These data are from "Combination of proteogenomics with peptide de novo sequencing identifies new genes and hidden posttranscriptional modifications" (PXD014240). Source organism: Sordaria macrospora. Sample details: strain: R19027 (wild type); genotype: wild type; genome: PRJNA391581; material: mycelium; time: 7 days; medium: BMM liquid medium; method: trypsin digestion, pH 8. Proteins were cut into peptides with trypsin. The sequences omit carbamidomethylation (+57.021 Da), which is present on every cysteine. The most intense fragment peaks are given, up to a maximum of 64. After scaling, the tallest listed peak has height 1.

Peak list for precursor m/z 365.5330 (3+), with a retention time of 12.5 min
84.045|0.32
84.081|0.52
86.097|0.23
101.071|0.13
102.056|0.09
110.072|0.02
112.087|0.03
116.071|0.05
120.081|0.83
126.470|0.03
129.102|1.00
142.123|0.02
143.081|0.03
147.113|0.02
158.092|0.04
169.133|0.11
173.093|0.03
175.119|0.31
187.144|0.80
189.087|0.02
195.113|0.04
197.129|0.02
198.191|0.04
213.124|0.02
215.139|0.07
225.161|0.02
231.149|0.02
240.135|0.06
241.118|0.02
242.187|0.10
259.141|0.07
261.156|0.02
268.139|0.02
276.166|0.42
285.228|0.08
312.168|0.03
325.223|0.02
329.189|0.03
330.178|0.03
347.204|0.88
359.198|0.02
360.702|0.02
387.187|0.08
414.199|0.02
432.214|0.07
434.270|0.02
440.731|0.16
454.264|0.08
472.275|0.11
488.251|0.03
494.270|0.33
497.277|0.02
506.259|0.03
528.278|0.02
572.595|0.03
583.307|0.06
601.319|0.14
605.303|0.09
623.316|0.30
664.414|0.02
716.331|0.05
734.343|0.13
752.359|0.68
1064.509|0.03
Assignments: 175.119 = y1, 276.166 = y2, 347.204 = y3, 494.270 = y4, 623.316 = y5, 752.359 = y6, 440.731 = y7(2+), 497.277 = y8(2+), 215.139 = b2, 472.275 = b4, 601.319 = b5, 158.092 = y1-17, 259.141 = y2-17, 330.178 = y3-17, 605.303 = y5-18, 734.343 = y6-18, 432.214 = y7-17(2+), 197.129 = b2-18, 325.223 = b3-18, 454.264 = b4-18, 583.307 = b5-18, 187.144 = a2, 173.093 = internal AT, 242.187 = internal LK, 387.187 = internal KEE, 84.045 = E-18 immonium, 84.081 = K-17 immonium, 86.097 = L/I immonium, 102.056 = E immonium, 112.087 = R-17 immonium, 120.081 = F immonium
Leading candidate: TLKEEFATR
Match probability: 99%
Modified residues: none
Formula: C48H79N13O16
Calculated mass: 1093.5768 Da
Explained intensity: 77%
Bond coverage: 8 of 8
Protein: Golgi apparatus membrane protein TVP18 (SMACR_03395, A0A8S8ZVE7)